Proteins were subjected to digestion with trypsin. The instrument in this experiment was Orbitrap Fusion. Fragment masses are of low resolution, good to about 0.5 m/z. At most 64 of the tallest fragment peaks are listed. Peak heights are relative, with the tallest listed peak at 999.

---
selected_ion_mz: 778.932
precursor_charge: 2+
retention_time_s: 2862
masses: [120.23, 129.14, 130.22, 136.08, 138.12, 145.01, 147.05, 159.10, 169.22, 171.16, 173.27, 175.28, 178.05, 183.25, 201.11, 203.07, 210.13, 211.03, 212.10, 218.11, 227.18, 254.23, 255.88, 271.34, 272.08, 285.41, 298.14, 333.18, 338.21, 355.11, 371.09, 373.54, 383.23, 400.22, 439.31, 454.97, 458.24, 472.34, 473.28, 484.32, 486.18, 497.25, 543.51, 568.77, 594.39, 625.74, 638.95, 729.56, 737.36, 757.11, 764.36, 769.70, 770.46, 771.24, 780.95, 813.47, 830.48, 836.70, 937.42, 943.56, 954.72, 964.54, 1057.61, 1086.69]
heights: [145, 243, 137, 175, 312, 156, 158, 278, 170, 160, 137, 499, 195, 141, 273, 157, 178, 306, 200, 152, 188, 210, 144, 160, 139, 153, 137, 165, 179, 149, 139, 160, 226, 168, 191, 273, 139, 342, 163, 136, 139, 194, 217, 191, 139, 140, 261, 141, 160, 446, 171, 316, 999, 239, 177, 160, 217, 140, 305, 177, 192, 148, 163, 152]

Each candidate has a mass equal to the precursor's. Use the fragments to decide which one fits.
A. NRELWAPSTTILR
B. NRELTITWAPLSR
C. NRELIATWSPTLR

Option B.

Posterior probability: 99%
Marked peaks: Imm-W at 159.10; y(1) at 175.28; b(2)-NH3 at 254.23; b(2) at 271.34; b(3)-NH3 at 383.23; b(3) at 400.22; y(4) at 472.34; y(5) at 543.51; y(6) at 729.56; precursor-H2O²⁺ at 769.70; y(7)-NH3 at 813.47; y(7) at 830.48; y(8) at 943.56